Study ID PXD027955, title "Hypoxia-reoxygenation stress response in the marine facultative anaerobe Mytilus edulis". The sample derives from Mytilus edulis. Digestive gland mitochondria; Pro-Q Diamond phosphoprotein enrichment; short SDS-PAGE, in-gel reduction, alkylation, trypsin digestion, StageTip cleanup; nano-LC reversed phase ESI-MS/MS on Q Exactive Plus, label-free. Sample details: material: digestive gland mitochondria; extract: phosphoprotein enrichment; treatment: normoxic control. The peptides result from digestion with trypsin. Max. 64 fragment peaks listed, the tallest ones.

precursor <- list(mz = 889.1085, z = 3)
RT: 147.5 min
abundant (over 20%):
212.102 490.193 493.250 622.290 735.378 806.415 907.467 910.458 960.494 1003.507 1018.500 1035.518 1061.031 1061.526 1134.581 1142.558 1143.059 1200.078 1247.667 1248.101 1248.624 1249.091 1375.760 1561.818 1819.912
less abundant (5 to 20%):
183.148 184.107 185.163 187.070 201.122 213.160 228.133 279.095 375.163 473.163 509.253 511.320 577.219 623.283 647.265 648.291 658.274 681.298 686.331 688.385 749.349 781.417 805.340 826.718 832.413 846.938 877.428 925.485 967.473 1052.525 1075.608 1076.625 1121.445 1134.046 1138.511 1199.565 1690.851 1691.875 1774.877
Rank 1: AVPNYDSVEEGEKLVQTALENFGR
Confidence: 99%
Mods: none
Formula: C116H181N31O41
Monoisotopic mass: 2664.3031 Da
Precursor mass error: +0.2 ppm
Cleavages seen: 17 of 23
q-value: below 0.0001
Neutral mass: 2664.304 Da
Residues whose order the peaks leave open: A1-V2, S7-V8, G11-E12, N21-R24
Explained peaks: y(9) = 1035.518, y(10) = 1134.581, y(8) = 907.467, PN internal = 212.102, y(20)++ iso1 = 1143.059, y(11) = 1247.667, y(7) = 806.415, y(19)++ iso1 = 1061.526, PNYD internal = 490.193, y(6) = 735.378, y(18)++ = 1003.507, y(14) = 1561.818, y(5) = 622.290, y(20)++ = 1142.558, y(9)-NH3 = 1018.500, y(12) = 1375.760, y(4) = 493.250, y(22)++ = 1248.101, y(16) = 1819.912, y(16)++ = 910.458, y(19)++ = 1061.031, PNY internal = 375.163, PN-CO internal = 184.107, y(12)++ = 688.385, y(21)++ = 1199.565, VQ internal = 228.133, y(15) = 1690.851, y(14)++ = 781.417, y(20)-NH3++ = 1134.046, y(9)-H2O++ = 509.253, y(19)-NH3++ = 1052.525, EG internal = 187.070, LV internal = 213.160, LV-CO internal = 185.163, YD internal = 279.095, PNYDS internal = 577.219